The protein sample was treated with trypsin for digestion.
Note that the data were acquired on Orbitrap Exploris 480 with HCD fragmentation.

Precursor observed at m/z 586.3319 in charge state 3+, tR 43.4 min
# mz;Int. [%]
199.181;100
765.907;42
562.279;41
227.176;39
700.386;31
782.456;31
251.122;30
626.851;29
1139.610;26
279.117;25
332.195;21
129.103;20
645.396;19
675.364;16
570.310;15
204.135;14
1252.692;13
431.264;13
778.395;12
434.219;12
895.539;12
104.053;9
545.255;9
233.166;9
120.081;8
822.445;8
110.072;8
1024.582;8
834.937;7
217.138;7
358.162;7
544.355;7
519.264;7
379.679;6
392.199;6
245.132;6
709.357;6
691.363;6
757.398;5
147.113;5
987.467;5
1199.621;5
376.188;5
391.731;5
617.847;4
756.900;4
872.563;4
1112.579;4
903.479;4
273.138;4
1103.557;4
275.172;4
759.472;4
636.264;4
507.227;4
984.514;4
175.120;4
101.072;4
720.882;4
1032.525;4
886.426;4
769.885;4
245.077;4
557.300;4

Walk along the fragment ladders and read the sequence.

The precursor ion at m/z 586.3319 carries charge 3+, so its neutral mass is 1755.974 Da.

With water plus a proton (19.018) as the starting point, the y ladder from the C-terminus reads:
y1 147.113: +128.095 = K
y2 204.135: +57.022 = G
y3 275.172: +71.037 = A
y4 332.195: +57.023 = G
y5 431.264: +99.069 = V
y7 645.396: +214.132 = tentatively L/I + T, order unknown
y8 782.456: +137.060 = H
y9 895.539: +113.083 = L/I
y10 1024.582: +129.043 = E
y11 1139.610: +115.028 = D
y12 1252.692: +113.082 = L/I
From the final y ion to the whole peptide (MH+): 504.29 = residues left unassigned

b series, read from the N-terminus, starting from a proton (1.007):
b2 227.176: +226.169 = possibly L/I + L/I
b? 1112.579: +885.403 = residues left unassigned

Between the cleavages of b 227.176 and y 1252.692, by the precursor mass: 278.12 = tentatively F + M, order unknown

Sequence with mass gaps: <226.169><278.12>LDELH<214.132>VGAGK. Mass does not tell L from I, so L stands for either.

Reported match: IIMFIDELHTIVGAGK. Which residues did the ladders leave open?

II accounts for the 226.169 gap (calc. 226.168).
MF accounts for the 278.12 gap (calc. 278.109).
TI accounts for the 214.132 gap (calc. 214.132).
The peptide's calculated mass is 1755.959 Da.

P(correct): 0.99
Fragment matches:
y1 +K	147.11
y2 +G	204.14
y3 +A	275.17
y4 +G	332.20
y5 +V	431.26
y7 +TI	645.40
y8 +H	782.46
y8^2+	391.73
y9 +L	895.54
y10 +E	1024.58
y11 +D	1139.61
y11^2+	570.31
y12 +I	1252.69
y12^2+	626.85
y13^2+ +F	700.39
y14^2+ +M	765.91
y15^2+ +I	822.45
b2 +II	227.18
b9	1112.58
y1-18	129.10
y12-18^2+	617.85
y14-18^2+	756.90
y14-17^2+	757.40
a2	199.18
int. IM-28	217.14
int. DE	245.08
int. IM	245.13
int. MF-28	251.12
int. MF	279.12
int. IDE	358.16
int. FID	376.19
int. IMF	392.20
int. MFID	507.23
imm M	104.05
imm H	110.07
imm F	120.08
Probably co-isolated: KFTEHDLLQKAEDIIQQMR [z=4] - y1 175.12, y3 434.22, y4 562.28, y5 675.36, y7 903.48, b8 984.51, y8 1032.53, y9 1103.56